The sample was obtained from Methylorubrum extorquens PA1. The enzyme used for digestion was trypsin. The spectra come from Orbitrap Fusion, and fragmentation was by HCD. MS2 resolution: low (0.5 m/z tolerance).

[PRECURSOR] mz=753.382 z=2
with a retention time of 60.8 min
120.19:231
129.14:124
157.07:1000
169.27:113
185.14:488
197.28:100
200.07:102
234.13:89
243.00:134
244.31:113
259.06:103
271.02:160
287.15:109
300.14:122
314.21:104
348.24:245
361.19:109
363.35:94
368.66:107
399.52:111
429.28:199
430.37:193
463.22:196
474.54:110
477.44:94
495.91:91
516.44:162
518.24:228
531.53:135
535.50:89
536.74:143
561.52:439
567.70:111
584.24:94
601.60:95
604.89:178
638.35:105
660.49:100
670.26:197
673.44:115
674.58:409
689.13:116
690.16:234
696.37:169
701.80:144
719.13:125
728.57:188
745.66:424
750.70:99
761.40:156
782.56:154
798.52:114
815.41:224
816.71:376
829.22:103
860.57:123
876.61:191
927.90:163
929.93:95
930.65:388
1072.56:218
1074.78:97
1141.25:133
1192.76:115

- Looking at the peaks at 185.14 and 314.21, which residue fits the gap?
  The gap amounts to 129.07; the matching residue is glutamate (E) at residue mass 129.04.

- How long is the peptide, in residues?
  14 residues.

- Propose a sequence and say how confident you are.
  AIEDFNAALNVNSK
Confidence: 99%

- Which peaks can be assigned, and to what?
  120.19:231 Imm-F
129.14:124 y1-H2O
157.07:1000 a2
169.27:113 ?
185.14:488 b2
197.28:100 ?
200.07:102 ?
234.13:89 y2
243.00:134 ?
244.31:113 ?
259.06:103 ?
271.02:160 ?
287.15:109 ?
300.14:122 ?
314.21:104 b3
348.24:245 y3
361.19:109 ?
363.35:94 ?
368.66:107 ?
399.52:111 ?
429.28:199 b4
430.37:193 ?
463.22:196 ?
474.54:110 ?
477.44:94 ?
495.91:91 ?
516.44:162 ?
518.24:228 ?
531.53:135 ?
535.50:89 ?
536.74:143 ?
561.52:439 y5
567.70:111 ?
584.24:94 ?
601.60:95 ?
604.89:178 ?
638.35:105 ?
660.49:100 ?
670.26:197 ?
673.44:115 b6-NH3
674.58:409 y6
689.13:116 ?
690.16:234 ?
696.37:169 ?
701.80:144 ?
719.13:125 ?
728.57:188 ?
745.66:424 y7
750.70:99 ?
761.40:156 b7
782.56:154 ?
798.52:114 y8-H2O
815.41:224 b8-NH3
816.71:376 y8
829.22:103 ?
860.57:123 ?
876.61:191 ?
927.90:163 ?
929.93:95 ?
930.65:388 y9
1072.56:218 ?
1074.78:97 ?
1141.25:133 ?
1192.76:115 y11

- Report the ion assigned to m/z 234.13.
  m/z 234.13 is identified as y2, representing the last 2 residues (SK), charge 1+.

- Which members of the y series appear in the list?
  y2, y3, y5, y6, y7, y8, y9 and y11.